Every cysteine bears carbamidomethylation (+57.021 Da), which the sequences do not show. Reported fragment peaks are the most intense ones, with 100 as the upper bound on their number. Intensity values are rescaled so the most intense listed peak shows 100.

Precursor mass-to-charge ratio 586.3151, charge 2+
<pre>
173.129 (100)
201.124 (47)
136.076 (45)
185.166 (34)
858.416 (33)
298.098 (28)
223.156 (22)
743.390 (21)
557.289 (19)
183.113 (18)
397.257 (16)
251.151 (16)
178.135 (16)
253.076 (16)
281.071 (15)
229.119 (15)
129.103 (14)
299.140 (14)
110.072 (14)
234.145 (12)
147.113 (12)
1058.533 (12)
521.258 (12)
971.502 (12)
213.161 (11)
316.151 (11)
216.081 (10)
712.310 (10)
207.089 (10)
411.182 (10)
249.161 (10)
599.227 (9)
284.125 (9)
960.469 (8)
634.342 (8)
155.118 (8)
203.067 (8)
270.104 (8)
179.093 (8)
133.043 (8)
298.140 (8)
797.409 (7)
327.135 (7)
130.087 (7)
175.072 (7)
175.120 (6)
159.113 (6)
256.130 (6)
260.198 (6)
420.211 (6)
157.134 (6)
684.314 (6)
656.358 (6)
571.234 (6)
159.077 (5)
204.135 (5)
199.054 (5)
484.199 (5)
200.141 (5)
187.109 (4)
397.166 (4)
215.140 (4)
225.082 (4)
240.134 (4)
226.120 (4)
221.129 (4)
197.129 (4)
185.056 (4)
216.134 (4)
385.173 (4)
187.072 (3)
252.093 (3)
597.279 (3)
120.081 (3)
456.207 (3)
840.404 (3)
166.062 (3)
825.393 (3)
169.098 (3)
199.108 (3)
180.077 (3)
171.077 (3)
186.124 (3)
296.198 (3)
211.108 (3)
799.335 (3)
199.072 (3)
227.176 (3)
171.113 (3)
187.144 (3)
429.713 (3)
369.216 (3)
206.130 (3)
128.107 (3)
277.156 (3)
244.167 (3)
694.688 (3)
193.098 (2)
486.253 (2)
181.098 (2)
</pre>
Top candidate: LSLDSVCHLK
Probability: 99%
Modified residues: only the fixed ones
Chemical formula: C50H86N14O16S
Mass error: +7.6 ppm
Explained intensity: 42%
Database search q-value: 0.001
Measured neutral mass: 1170.616 Da
Order taken from the database: none
Peak assignments:
- imm. H, 110.07
- y1-18, 129.10
- y1-17, 130.09
- imm. C(cam), 133.04
- y1, 147.11
- a2, 173.13
- b2-18, 183.11
- b2, 201.12
- y2, 260.20
- b3-18, 296.20
- internal SLD-18, 298.14
- internal SLD, 316.15
- internal VCH, 397.17
- y3, 397.26
- internal CHL, 411.18
- y7^2, 429.71
- internal SVCH, 484.20
- y8^2, 486.25
- y9-17^2, 521.26
- y4, 557.29
- y5, 656.36
- y6, 743.39
- y7-18, 840.40
- y7, 858.42
- y8, 971.50
- y9, 1058.53

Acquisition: Organism(s): Mytilus galloprovincialis. Digestive gland homogenised in RIPA buffer; 100 µg protein digested by FASP with trypsin, STAGE-tip cleanup; nano RSLC separation, positive ESI on Orbitrap Velos Pro, data-dependent top-10 CID, label-free. The proteins underwent trypsin digestion. The experiment used LTQ Orbitrap Velos as its mass spectrometer.